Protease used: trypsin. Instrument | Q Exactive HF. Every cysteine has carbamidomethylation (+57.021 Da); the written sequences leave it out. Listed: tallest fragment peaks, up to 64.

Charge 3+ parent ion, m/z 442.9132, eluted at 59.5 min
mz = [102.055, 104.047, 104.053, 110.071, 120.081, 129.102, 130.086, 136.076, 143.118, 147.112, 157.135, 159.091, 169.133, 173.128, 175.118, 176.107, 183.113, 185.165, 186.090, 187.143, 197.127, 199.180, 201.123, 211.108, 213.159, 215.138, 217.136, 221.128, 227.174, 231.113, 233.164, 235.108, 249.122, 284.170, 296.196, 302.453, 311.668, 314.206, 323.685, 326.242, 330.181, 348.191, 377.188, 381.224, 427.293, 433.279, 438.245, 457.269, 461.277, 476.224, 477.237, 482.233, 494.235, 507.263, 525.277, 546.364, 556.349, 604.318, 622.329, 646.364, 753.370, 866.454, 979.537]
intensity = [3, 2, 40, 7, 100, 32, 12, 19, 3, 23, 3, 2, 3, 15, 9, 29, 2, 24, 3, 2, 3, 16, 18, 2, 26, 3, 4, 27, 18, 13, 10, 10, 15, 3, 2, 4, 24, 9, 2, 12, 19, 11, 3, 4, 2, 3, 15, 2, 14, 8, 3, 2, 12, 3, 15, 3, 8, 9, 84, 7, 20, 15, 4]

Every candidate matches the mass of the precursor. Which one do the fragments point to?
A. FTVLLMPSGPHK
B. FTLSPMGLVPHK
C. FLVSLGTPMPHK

Best fit: A

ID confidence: confident, 99%
Peaks accounted for:
ion	m/z
M immonium	104.053
H immonium	110.071
F immonium	120.081
y1-H2O	129.102
y1-NH3	130.086
y1	147.112
internal TV-CO	173.128
internal TV-H2O	183.113
internal VL-CO	185.165
internal LL-CO	199.180
internal TV	201.123
internal VL	213.159
a2	221.128
internal LL	227.174
b2-H2O	231.113
b2	249.122
y2	284.170
internal TVL-H2O	296.196
y6++	311.668
internal TVL	314.206
internal VLL	326.242
b3-H2O	330.181
b3	348.191
y7++	377.188
y3	381.224
internal TVLL	427.293
a4	433.279
y4	438.245
b4	461.277
internal PSGPH	476.224
y5-H2O	507.263
y5	525.277
b5-H2O	556.349
y6-H2O	604.318
y6	622.329
y7	753.370
y8	866.454
y9	979.537